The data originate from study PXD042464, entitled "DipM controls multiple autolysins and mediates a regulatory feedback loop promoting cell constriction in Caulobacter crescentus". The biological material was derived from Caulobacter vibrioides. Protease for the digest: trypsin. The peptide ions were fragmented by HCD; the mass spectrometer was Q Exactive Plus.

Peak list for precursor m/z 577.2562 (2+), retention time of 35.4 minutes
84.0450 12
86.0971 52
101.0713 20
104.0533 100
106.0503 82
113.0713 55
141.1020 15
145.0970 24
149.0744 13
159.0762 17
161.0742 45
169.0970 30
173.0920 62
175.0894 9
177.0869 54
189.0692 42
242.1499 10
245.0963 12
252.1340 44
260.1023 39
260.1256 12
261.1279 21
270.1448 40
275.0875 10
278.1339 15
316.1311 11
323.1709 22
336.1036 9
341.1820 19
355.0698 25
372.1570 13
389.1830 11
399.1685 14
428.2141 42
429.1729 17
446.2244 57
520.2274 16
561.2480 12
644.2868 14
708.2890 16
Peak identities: 106.0503 y(1); 177.0869 y(2); 278.1339 y(3); 446.2244 y(5); 189.0692 b(2); 561.2480 b(5); 708.2890 b(6); 159.0762 y(2)-H2O; 260.1256 y(3)-H2O; 428.2141 y(5)-H2O; 644.2868 b(6)-CH4SO; 161.0742 a(2); 141.1020 int. PA-CO; 145.0970 int. AT-CO; 169.0970 int. PA; 173.0920 int. AT; 242.1499 int. QL; 245.0963 int. M(ox)P; 252.1340 int. PAT-H2O; 261.1279 int. LM(ox); 270.1448 int. PAT; 316.1311 int. M(ox)PA; 341.1820 int. PATA; 389.1830 int. QLM(ox); 520.2274 int. MQLM(ox); 84.0450 imm(Q-NH3); 86.0971 imm(L/I); 101.0713 imm(Q); 104.0533 imm(M)
Candidate: GMMQLM(ox)PATAS (confidence 55%); GMM(ox)QLMPATAS (confidence 35%)
The doubt is over which residue is modified.
Protein's organism: Caulobacter vibrioides | Measured neutral mass: 1152.498 Da